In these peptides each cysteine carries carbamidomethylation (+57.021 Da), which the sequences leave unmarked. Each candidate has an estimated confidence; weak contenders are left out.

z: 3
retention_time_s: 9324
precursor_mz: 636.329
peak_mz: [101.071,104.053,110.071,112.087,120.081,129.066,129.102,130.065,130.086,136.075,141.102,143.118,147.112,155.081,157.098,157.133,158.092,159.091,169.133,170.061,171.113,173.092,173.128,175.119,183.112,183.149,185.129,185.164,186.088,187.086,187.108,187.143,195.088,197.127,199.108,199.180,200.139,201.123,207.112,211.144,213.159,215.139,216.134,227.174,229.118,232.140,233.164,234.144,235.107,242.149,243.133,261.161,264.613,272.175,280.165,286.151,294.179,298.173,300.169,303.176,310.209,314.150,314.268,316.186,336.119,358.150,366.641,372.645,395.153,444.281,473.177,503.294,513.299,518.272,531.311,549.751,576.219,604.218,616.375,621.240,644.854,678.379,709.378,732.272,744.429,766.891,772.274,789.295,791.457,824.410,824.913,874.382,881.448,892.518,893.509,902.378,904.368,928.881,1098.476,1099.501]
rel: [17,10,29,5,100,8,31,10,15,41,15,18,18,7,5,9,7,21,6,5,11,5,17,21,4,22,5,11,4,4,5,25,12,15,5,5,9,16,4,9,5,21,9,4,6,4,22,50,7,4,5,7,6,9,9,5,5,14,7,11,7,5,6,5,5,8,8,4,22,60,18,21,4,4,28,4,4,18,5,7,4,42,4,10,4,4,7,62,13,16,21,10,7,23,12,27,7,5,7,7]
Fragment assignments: 101.071 imm Q, 104.053 imm M, 110.071 imm H, 120.081 imm F, 129.102 y1-H2O, 130.086 y1-NH3, 136.075 imm Y, 143.118 internal-GL-CO, 147.112 y1, 158.092 internal-QG-CO, 171.113 internal-GL, 173.128 internal-IS-CO, 183.112 internal-IS-H2O, 183.149 internal-PI-CO, 186.088 internal-QG, 187.143 internal-LT-CO, 195.088 b2, 197.127 internal-LT-H2O, 199.180 internal-LL-CO, 201.123 internal-IS, 207.112 internal-FS-CO, 211.144 internal-PI, 215.139 internal-LT, 216.134 y2-H2O, 227.174 internal-LL, 233.164 internal-LF-CO, 234.144 y2, 235.107 internal-FS, 261.161 internal-LF, 280.165 internal-SPI-H2O, 298.173 internal-SPI, 336.119 internal-GYD, 358.150 b3, 366.641 b6^2, 395.153 b7^2, 444.281 y4, 473.177 b4, 503.294 y9^2, 513.299 y5-H2O, 531.311 y5, 549.751 b10-H2O^2, 576.219 a5, 604.218 b5, 678.379 y6, 732.272 b6, 772.274 b7-NH3, 789.295 b7, 791.457 y7, 874.382 a8, 892.518 y8, 902.378 b8
Potential peptides: {"HGYDMQGLLTLFSPISK": "high, 99%"}
Modifications: none
Molecular formula: C87H135N21O25S
Theoretical neutral mass: 1905.9659 Da
Share of listed intensity explained: 73%
Cleavages seen: 14 of 16
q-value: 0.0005
Residues whose order the peaks leave open: H1-G2, P14-I15

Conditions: Protease used: trypsin. The instrument was Q Exactive, and the fragmentation method was HCD.